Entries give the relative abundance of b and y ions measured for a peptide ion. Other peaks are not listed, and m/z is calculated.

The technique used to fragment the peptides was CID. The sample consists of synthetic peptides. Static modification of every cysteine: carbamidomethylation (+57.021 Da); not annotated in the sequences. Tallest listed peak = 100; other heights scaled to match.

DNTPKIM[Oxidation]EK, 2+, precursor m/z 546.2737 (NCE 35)
* 230.077 -> 19.2 b2
* 276.155 -> 4.2 y2
* 331.125 -> 12.0 b3
* 332.689 -> 2.7 y5(2+)
* 335.182 -> 0.3 b6(2+)
* 381.215 -> 7.2 y6(2+)
* 408.700 -> 1.2 b7(2+)
* 423.191 -> 25.0 y3
* 428.178 -> 1.4 b4
* 431.739 -> 26.2 y7(2+)
* 473.221 -> 2.9 b8(2+)
* 488.760 -> 100.0 y8(2+)
* 536.275 -> 27.0 y4
* 556.273 -> 1.9 b5
* 664.370 -> 4.1 y5
* 669.357 -> 5.2 b6
* 761.423 -> 85.6 y6
* 816.392 -> 6.8 b7
* 862.470 -> 8.1 y7
* 945.435 -> 9.8 b8
* 976.513 -> 0.1 y8

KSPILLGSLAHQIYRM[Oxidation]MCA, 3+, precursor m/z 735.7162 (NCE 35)
* 213.639 -> 0.1 b4(2+)
* 216.134 -> 1.0 b2
* 250.086 -> 1.9 y2
* 270.181 -> 0.3 b5(2+)
* 313.187 -> 0.8 b3
* 355.234 -> 0.4 b7(2+)
* 381.126 -> 2.3 y3
* 398.750 -> 1.0 b8(2+)
* 424.167 -> 1.1 y6(2+)
* 426.271 -> 1.7 b4
* 455.292 -> 0.6 b9(2+)
* 490.811 -> 0.5 b10(2+)
* 528.161 -> 2.1 y4
* 539.355 -> 2.9 b5
* 559.340 -> 7.6 b11(2+)
* 613.267 -> 9.5 y9(2+)
* 623.369 -> 16.0 b12(2+)
* 648.786 -> 5.3 y10(2+)
* 652.439 -> 4.3 b6
* 679.911 -> 9.9 b13(2+)
* 684.263 -> 8.7 y5
* 705.328 -> 3.0 y11(2+)
* 709.461 -> 7.4 b7
* 748.844 -> 2.6 y12(2+)
* 761.443 -> 2.9 b14(2+)
* 777.355 -> 24.0 y13(2+)
* 796.493 -> 0.9 b8
* 833.897 -> 22.4 y14(2+)
* 839.494 -> 8.5 b15(2+)
* 847.326 -> 14.1 y6
* 890.439 -> 24.2 y15(2+)
* 909.577 -> 3.7 b9
* 946.981 -> 4.2 y16(2+)
* 960.410 -> 13.2 y7
* 978.531 -> 10.6 b17(2+)
* 980.614 -> 6.1 b10
* 995.507 -> 100.0 y17(2+)
* 1039.023 -> 71.8 y18(2+)
* 1058.547 -> 1.3 b18(2+)
* 1088.469 -> 9.5 y8
* 1117.673 -> 4.3 b11
* 1225.527 -> 3.3 y9
* 1245.731 -> 0.3 b12
* 1296.565 -> 1.6 y10
* 1358.815 -> 0.5 b13
* 1409.649 -> 0.1 y11
* 1496.681 -> 0.1 y12
* 1553.702 -> 0.4 y13

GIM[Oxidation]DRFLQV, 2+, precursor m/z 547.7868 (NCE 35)
* 171.113 -> 0.5 b2
* 246.145 -> 7.1 y2
* 295.142 -> 0.1 b5(2+)
* 318.148 -> 1.0 b3
* 359.229 -> 2.4 y3
* 368.676 -> 0.2 b6(2+)
* 389.216 -> 1.1 y6(2+)
* 425.218 -> 4.9 b7(2+)
* 462.734 -> 7.6 y7(2+)
* 489.247 -> 100.0 b8(2+)
* 506.297 -> 2.2 y4
* 519.276 -> 2.9 y8(2+)
* 589.276 -> 3.0 b5
* 662.398 -> 0.8 y5
* 736.345 -> 4.2 b6
* 777.425 -> 1.9 y6
* 849.429 -> 24.8 b7
* 924.461 -> 3.1 y7
* 977.487 -> 3.2 b8

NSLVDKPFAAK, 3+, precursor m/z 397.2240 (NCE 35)
* 145.097 -> 0.1 y3(2+)
* 147.113 -> 1.1 y1
* 202.082 -> 9.2 b2
* 218.150 -> 0.5 y2
* 218.631 -> 0.5 y4(2+)
* 267.158 -> 7.4 y5(2+)
* 289.187 -> 1.1 y3
* 315.166 -> 10.7 b3
* 329.182 -> 1.1 b6(2+)
* 331.205 -> 4.9 y6(2+)
* 388.719 -> 28.8 y7(2+)
* 414.235 -> 2.6 b4
* 436.255 -> 1.9 y4
* 438.253 -> 100.0 y8(2+)
* 451.243 -> 0.4 b8(2+)
* 486.761 -> 0.7 b9(2+)
* 494.795 -> 47.0 y9(2+)
* 522.280 -> 1.9 b10(2+)
* 529.262 -> 2.6 b5
* 533.308 -> 5.0 y5
* 538.311 -> 10.7 y10(2+)
* 657.357 -> 0.3 b6
* 661.403 -> 0.5 y6
* 754.409 -> 0.1 b7
* 776.430 -> 0.4 y7
* 875.499 -> 0.1 y8
* 972.515 -> 0.1 b9

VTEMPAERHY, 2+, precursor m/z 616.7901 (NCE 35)
* 182.081 -> 0.4 y1
* 201.123 -> 2.7 b2
* 319.140 -> 2.5 y2
* 330.166 -> 13.4 b3
* 338.164 -> 0.5 y5(2+)
* 386.690 -> 13.4 y6(2+)
* 452.211 -> 17.6 y7(2+)
* 457.724 -> 0.6 b8(2+)
* 461.206 -> 7.1 b4
* 475.241 -> 8.3 y3
* 516.732 -> 16.8 y8(2+)
* 526.253 -> 21.0 b9(2+)
* 558.259 -> 2.2 b5
* 567.256 -> 15.5 y9(2+)
* 604.284 -> 3.1 y4
* 629.296 -> 0.5 b6
* 675.321 -> 5.3 y5
* 758.339 -> 2.1 b7
* 772.374 -> 100.0 y6
* 903.414 -> 14.0 y7
* 914.440 -> 4.5 b8
* 1032.457 -> 9.0 y8
* 1051.499 -> 1.5 b9
* 1133.504 -> 0.9 y9

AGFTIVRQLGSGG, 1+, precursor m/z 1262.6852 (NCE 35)
* 377.182 -> 2.6 b4
* 390.198 -> 0.9 y5
* 490.266 -> 15.0 b5
* 518.257 -> 6.3 y6
* 589.334 -> 11.0 b6
* 674.358 -> 22.1 y7
* 745.436 -> 100.0 b7
* 773.426 -> 19.3 y8
* 873.494 -> 31.4 b8
* 886.510 -> 24.5 y9
* 986.578 -> 27.2 b9
* 987.558 -> 22.0 y10
* 1043.600 -> 17.2 b10
* 1130.632 -> 20.7 b11
* 1134.627 -> 24.6 y11
* 1187.653 -> 42.2 b12
* 1191.648 -> 10.8 y12

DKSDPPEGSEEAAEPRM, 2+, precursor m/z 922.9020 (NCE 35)
* 306.159 -> 0.1 y2
* 331.161 -> 1.5 b3
* 403.212 -> 16.7 y3
* 413.682 -> 0.1 b8(2+)
* 446.188 -> 18.2 b4
* 510.227 -> 0.1 y9(2+)
* 521.720 -> 0.1 b10(2+)
* 532.255 -> 2.7 y4
* 543.241 -> 0.8 b5
* 586.241 -> 0.1 b11(2+)
* 603.259 -> 1.9 y11(2+)
* 603.292 -> 1.9 y5
* 640.294 -> 0.2 b6
* 651.785 -> 3.0 y12(2+)
* 657.278 -> 0.2 b13(2+)
* 674.329 -> 4.7 y6
* 700.312 -> 100.0 y13(2+)
* 721.799 -> 0.1 b14(2+)
* 757.825 -> 0.5 y14(2+)
* 769.336 -> 3.8 b7
* 770.326 -> 0.8 b15(2+)
* 801.341 -> 0.9 y15(2+)
* 803.372 -> 3.2 y7
* 826.358 -> 1.1 b8
* 848.376 -> 2.1 b16(2+)
* 865.388 -> 12.3 y16(2+)
* 932.414 -> 1.4 y8
* 1019.446 -> 1.9 y9
* 1042.432 -> 1.2 b10
* 1076.468 -> 9.2 y10
* 1171.475 -> 2.7 b11
* 1205.510 -> 2.1 y11
* 1242.512 -> 1.3 b12
* 1302.563 -> 6.3 y12
* 1313.549 -> 2.5 b13
* 1399.616 -> 55.7 y13
* 1442.592 -> 11.1 b14
* 1514.643 -> 2.0 y14
* 1539.645 -> 0.1 b15
* 1601.675 -> 2.3 y15
* 1695.746 -> 0.1 b16

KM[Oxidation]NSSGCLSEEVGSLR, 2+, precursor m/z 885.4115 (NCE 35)
* 276.138 -> 1.1 b2
* 288.203 -> 0.4 y2
* 375.235 -> 2.1 y3
* 390.181 -> 0.3 b3
* 432.257 -> 5.5 y4
* 447.694 -> 0.5 b8(2+)
* 477.213 -> 2.6 b4
* 491.210 -> 1.6 b9(2+)
* 495.267 -> 0.9 y9(2+)
* 531.325 -> 5.4 y5
* 555.731 -> 0.1 b10(2+)
* 564.245 -> 1.9 b5
* 575.282 -> 0.8 y10(2+)
* 620.253 -> 3.1 b11(2+)
* 621.266 -> 1.5 b6
* 647.309 -> 1.8 y12(2+)
* 660.367 -> 4.3 y6
* 690.825 -> 2.6 y13(2+)
* 698.298 -> 3.3 b13(2+)
* 741.814 -> 2.9 b14(2+)
* 781.297 -> 5.1 b7
* 789.410 -> 7.6 y7
* 821.364 -> 33.3 y15(2+)
* 876.442 -> 100.0 y8
* 894.381 -> 0.3 b8
* 981.413 -> 3.1 b9
* 989.526 -> 4.0 y9
* 1110.455 -> 3.2 b10
* 1149.557 -> 3.8 y10
* 1206.578 -> 4.6 y11
* 1239.498 -> 1.6 b11
* 1293.610 -> 2.2 y12
* 1338.566 -> 2.6 b12
* 1380.642 -> 2.1 y13
* 1395.588 -> 0.5 b13
* 1482.620 -> 0.6 b14
* 1494.685 -> 4.4 y14
* 1595.704 -> 0.7 b15

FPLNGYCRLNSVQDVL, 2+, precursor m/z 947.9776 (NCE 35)
* 346.197 -> 0.4 y3
* 358.213 -> 2.0 b3
* 472.255 -> 3.8 b4
* 474.256 -> 7.6 y4
* 522.296 -> 1.7 y9(2+)
* 529.277 -> 4.9 b5
* 561.282 -> 2.4 b9(2+)
* 573.324 -> 6.1 y5
* 602.311 -> 2.5 y10(2+)
* 618.303 -> 5.9 b10(2+)
* 660.356 -> 3.4 y6
* 661.819 -> 2.4 b11(2+)
* 692.340 -> 4.6 b6
* 711.353 -> 7.3 b12(2+)
* 712.354 -> 4.8 y12(2+)
* 769.375 -> 4.6 y13(2+)
* 774.399 -> 5.2 y7
* 775.383 -> 14.4 b13(2+)
* 825.917 -> 16.0 y14(2+)
* 832.896 -> 100.0 b14(2+)
* 852.371 -> 4.2 b7
* 874.443 -> 40.4 y15(2+)
* 882.430 -> 48.9 b15(2+)
* 887.483 -> 6.7 y8
* 1008.472 -> 5.1 b8
* 1043.584 -> 5.9 y9
* 1121.556 -> 10.6 b9
* 1203.615 -> 4.6 y10
* 1235.599 -> 13.0 b10
* 1322.631 -> 5.2 b11
* 1366.678 -> 1.7 y11
* 1421.699 -> 22.2 b12
* 1423.700 -> 7.4 y12
* 1537.743 -> 6.9 y13
* 1549.758 -> 2.6 b13
* 1650.827 -> 3.3 y14
* 1664.785 -> 2.0 b14
* 1747.880 -> 4.4 y15